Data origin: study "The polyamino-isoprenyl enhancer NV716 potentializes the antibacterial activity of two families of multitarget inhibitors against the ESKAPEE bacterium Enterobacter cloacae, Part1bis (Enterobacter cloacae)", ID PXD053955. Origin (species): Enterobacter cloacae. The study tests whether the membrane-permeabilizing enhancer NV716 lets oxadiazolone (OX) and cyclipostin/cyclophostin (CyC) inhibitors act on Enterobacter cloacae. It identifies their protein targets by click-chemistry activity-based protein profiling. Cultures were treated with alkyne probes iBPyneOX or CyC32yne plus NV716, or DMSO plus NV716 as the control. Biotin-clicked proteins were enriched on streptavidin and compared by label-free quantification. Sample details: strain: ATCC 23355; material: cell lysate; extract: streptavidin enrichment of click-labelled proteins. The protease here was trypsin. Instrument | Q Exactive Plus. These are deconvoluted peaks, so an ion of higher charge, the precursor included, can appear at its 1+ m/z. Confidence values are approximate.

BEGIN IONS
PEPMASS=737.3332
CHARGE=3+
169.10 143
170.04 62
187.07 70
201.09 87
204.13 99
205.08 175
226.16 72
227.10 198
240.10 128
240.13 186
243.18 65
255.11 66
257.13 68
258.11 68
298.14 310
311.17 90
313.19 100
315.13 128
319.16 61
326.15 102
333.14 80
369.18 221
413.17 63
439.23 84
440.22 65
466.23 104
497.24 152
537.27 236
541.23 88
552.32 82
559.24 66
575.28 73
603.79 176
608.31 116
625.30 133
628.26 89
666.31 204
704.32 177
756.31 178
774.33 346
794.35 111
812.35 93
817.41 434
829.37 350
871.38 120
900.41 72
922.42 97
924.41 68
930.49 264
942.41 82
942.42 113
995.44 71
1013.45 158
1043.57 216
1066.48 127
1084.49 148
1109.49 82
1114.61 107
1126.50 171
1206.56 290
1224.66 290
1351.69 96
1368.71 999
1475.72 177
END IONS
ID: EATEQSQPAAAPEAPAAEQQGE, probability 0.99
Formula: C90H140N26O39; Calculated mass: 2208.9771 Da; Mass error: +0.3 ppm; Share of listed intensity explained: 44%; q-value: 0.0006; Protein match: Polyribonucleotide nucleotidyltransferase (pnp, A0ABD0BLY5); Order taken from the database: E1-A2, T3-Q5, S6-Q7, P12-E13, P15-Q19, G21-E22
Peaks accounted for: 187.07 is y2-18; 201.09 is b2; 205.08 is y2; 240.13 is internal PAA; 298.14 is internal APE; 311.17 is internal PAAA; 315.13 is y3-18; 333.14 is y3; 369.18 is internal AAPE; 413.17 is b4-18; 466.23 is internal PEAPA; 497.24 is internal PAAEQ; 537.27 is internal PAAAPE; 541.23 is b5-18; 559.24 is b5; 625.30 is internal PAAEQQ; 628.26 is b6-18; 756.31 is b7-18; 774.33 is b7; 812.35 is y8-17; 829.37 is y8; 871.38 is b8; 900.41 is y9; 924.41 is b9-18; 942.42 is b9; 995.44 is b10-18; 1013.45 is b10; 1066.48 is b11-18; 1084.49 is b11; 1126.50 is y11